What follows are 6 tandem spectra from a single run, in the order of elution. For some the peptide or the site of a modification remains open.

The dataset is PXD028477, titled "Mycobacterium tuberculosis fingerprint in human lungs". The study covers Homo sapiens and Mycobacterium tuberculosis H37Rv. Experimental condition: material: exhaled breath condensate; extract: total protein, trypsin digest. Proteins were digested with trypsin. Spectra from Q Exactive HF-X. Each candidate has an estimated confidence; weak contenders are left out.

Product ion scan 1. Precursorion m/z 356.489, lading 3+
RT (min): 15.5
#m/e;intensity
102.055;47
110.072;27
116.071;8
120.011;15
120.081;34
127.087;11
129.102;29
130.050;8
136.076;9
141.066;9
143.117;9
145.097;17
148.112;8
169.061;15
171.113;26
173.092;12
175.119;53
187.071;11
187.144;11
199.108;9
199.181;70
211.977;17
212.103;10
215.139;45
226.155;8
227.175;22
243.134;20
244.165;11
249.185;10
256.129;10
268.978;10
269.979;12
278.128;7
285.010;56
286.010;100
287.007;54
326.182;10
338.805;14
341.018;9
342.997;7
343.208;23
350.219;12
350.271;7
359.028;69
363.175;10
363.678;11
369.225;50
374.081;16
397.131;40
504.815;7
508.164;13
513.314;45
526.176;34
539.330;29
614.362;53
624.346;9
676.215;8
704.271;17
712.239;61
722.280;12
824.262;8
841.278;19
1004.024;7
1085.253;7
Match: LLEGEEC[Cysteinyl]R (0.90)
Modifications: cysteinylation on C7
Theoretical neutral mass: 1066.4423 Da
Backbone bonds with an ion: 5 of 7
Order not fixed by the main ion series: G4-E5
Matched peaks: [(102.06, "imm. E"), (175.12, "y1"), (199.18, "a2"), (227.18, "b2"), (397.13, "y2"), (508.16, "y3-H2O"), (526.18, "y3"), (712.24, "y5"), (824.26, "y6-NH3"), (841.28, "y6")]

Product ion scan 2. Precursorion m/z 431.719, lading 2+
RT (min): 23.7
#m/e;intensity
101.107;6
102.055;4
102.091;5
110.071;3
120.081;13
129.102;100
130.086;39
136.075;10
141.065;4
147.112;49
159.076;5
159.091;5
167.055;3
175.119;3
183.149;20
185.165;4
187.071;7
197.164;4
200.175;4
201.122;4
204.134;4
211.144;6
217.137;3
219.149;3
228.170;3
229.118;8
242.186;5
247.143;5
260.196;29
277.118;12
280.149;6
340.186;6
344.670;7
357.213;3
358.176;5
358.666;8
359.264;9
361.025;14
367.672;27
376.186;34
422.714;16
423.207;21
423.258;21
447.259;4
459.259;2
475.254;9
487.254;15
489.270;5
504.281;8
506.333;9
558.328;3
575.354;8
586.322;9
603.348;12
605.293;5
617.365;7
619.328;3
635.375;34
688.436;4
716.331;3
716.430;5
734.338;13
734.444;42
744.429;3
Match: no reliable match

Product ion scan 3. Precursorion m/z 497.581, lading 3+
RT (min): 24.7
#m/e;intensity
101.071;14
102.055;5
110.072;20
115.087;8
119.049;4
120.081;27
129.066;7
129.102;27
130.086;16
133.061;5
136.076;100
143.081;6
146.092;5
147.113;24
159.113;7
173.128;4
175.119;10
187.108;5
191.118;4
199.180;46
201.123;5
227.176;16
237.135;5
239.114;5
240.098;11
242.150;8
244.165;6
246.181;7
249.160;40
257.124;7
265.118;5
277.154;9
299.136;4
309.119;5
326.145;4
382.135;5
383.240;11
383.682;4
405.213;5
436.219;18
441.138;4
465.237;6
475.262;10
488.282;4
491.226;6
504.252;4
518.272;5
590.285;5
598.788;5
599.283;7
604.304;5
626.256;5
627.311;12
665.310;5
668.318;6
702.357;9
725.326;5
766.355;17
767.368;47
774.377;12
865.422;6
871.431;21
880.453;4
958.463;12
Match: GQ[Ammonia-loss]GTLSVVTM[Oxidation]YHAK (0.35)
Matched peaks: [(110.07, "imm. H"), (129.10, "y1-H2O"), (130.09, "y1-NH3"), (136.08, "imm. Y"), (147.11, "y1"), (201.12, "y2-NH3"), (309.12, "b4-H2O"), (383.68, "y6^2"), (518.27, "y4"), (665.31, "y5"), (702.36, "y6-CH4SO"), (766.36, "y6"), (865.42, "y7")]

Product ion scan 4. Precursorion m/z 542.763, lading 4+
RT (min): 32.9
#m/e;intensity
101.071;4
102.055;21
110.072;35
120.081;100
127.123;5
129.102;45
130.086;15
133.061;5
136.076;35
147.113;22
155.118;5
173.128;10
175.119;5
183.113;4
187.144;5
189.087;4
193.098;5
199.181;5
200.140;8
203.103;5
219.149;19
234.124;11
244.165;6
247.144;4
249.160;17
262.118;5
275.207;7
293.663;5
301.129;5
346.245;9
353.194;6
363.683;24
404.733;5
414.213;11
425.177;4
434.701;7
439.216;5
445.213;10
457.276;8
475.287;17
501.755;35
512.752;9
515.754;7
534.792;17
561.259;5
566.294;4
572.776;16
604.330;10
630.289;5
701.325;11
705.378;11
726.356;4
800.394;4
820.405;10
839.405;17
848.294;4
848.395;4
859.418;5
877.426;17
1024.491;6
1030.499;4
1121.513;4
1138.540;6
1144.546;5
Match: LYHSEAFT[Dehydrated]VNFGDTEEAKK (0.90)
Modifications: dehydration on T8
Theoretical neutral mass: 2167.0222 Da
Backbone bonds with an ion: 14 of 18
Order not fixed by the main ion series: L1-H3, S4-E5, T8-V9
Matched peaks: [(102.06, "imm. E"), (110.07, "imm. H"), (120.08, "imm. F"), (129.10, "y1-H2O"), (130.09, "y1-NH3"), (136.08, "imm. Y"), (147.11, "y1"), (155.12, "int(T[Dehydrated]V-CO)"), (183.11, "int(T[Dehydrated]V)"), (200.14, "int(AK)"), (234.12, "int(NF-CO)"), (249.16, "a2"), (262.12, "int(NF)"), (275.21, "y2"), (293.66, "y5-H2O^2"), (301.13, "int(YH)"), (346.25, "y3"), (353.19, "y6^2"), (414.21, "b3"), (425.18, "int(HSEA)"), (439.22, "y8^2"), (457.28, "y4-H2O"), (475.29, "y4"), (512.75, "y9^2"), (515.75, "b9^2"), (561.26, "y10-NH3^2"), (572.78, "b10^2"), (604.33, "y5"), (630.29, "b5"), (701.33, "b6"), (705.38, "y6"), (820.41, "y7"), (848.40, "b7"), (859.42, "y8-H2O"), (877.43, "y8"), (1024.49, "y9"), (1030.50, "b9"), (1121.51, "y10-NH3"), (1138.54, "y10"), (1144.55, "b10")]

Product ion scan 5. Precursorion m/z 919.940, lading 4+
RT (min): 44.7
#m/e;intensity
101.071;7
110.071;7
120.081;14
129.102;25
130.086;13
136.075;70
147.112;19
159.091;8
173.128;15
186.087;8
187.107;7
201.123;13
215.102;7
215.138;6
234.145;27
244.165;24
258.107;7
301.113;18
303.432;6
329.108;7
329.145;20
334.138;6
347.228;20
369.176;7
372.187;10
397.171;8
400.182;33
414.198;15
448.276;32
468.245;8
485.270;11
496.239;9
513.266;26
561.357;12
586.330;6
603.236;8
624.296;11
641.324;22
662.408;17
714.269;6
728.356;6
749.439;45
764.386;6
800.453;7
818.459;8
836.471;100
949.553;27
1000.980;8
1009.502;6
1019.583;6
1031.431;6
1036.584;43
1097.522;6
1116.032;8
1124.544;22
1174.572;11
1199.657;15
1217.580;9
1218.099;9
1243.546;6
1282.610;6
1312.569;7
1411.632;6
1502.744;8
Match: VDNALQSGNSQESVTEQDSK[Carbamidomethyl]DSTYSLSSTLTLSK (0.65); else VDNALQSGNSQESVTEQD[Carbamidomethyl]SKDSTYSLSSTLTLSK (0.05)
Positional isomers that this scan does not fully resolve.
Matched peaks for the first candidate: [(101.07, "imm. Q"), (129.10, "y1-H2O"), (130.09, "y1-NH3"), (136.08, "imm. Y"), (147.11, "y1"), (173.13, "int(VT-CO)"), (186.09, "int(NA)"), (187.11, "a2"), (201.12, "int(VT)"), (215.10, "b2"), (215.14, "int(TL)"), (234.15, "y2"), (258.11, "int(QE)"), (301.11, "int(DNA)"), (329.15, "b3"), (347.23, "y3"), (372.19, "a4"), (400.18, "b4"), (414.20, "int(DNAL)"), (448.28, "y4"), (485.27, "a5"), (496.24, "b5-NH3"), (513.27, "b5"), (561.36, "y5"), (624.30, "b6-NH3"), (641.32, "b6"), (662.41, "y6"), (728.36, "b7"), (749.44, "y7"), (818.46, "y8-H2O"), (836.47, "y8"), (949.55, "y9"), (1000.98, "y18-NH3^2"), (1009.50, "y18^2"), (1036.58, "y10"), (1116.03, "y20-NH3^2"), (1124.54, "y20^2"), (1199.66, "y11"), (1243.55, "b12"), (1312.57, "b13-H2O"), (1411.63, "b14-H2O"), (1502.74, "y14")]

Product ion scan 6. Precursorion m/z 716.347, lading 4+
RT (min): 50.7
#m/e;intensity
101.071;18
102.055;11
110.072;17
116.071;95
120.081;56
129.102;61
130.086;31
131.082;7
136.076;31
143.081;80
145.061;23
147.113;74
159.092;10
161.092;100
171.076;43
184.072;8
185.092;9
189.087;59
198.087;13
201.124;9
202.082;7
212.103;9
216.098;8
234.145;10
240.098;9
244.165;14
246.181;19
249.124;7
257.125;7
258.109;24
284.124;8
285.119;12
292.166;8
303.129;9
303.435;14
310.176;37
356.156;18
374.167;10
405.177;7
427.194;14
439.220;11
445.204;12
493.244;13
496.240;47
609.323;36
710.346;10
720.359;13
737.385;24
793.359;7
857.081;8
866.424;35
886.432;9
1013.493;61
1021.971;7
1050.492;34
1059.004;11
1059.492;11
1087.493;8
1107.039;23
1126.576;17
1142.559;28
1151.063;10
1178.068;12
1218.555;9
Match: GGPGGPGPQGPPGKNGETGPQGPPGPTGPGGDK isolated at M+2 (0.45); else GGPGGPGPQGPPGKN[Deamidated]GETGPQGPPGPTGPGGDK isolated at M+1 (0.10)
Either deamidation, or the instrument picked a heavier isotope.
Matched peaks for the first candidate: [(101.07, "imm. Q"), (102.06, "imm. E"), (129.10, "y1-H2O"), (130.09, "y1-NH3"), (147.11, "y1"), (212.10, "b3"), (710.35, "y16^2"), (1013.49, "b13"), (1107.04, "b26-NH3^2"), (1142.56, "y25^2")]